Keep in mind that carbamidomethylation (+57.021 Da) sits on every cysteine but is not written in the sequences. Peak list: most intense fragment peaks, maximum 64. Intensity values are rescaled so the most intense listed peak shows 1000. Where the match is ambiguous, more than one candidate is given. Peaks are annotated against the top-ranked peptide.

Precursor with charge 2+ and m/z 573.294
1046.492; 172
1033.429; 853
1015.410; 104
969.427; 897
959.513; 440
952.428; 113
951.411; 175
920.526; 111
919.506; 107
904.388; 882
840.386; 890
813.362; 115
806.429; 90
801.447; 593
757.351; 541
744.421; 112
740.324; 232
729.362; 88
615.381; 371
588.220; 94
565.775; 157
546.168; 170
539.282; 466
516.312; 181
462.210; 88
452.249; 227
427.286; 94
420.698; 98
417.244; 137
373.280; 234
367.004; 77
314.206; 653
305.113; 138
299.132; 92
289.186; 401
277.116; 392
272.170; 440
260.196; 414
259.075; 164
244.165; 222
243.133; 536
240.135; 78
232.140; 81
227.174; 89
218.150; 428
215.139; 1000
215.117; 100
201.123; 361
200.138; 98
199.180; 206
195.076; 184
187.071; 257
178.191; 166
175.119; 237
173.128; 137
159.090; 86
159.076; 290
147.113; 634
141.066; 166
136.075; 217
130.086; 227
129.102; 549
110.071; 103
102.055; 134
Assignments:
- y1, 175.119
- y3, 417.244
- y4, 516.312
- y5, 615.381
- y6, 744.421
- y7, 801.447
- y9, 959.513
- b2, 187.071
- a2, 159.076
- Imm-E, 102.055
First choice: GEGTGEVVLER [90%]
PTMs: none
Calculated mass: 1144.5724 Da
Intensity explained: 15%
Bond coverage: 7 of 10
Order not fixed by the main ion series: G1-E2, G3-T4, L9-E10

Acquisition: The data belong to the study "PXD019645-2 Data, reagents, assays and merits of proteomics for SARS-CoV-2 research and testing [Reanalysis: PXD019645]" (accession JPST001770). The digesting enzyme was trypsin. Analysis was carried out on Orbitrap Fusion Lumos.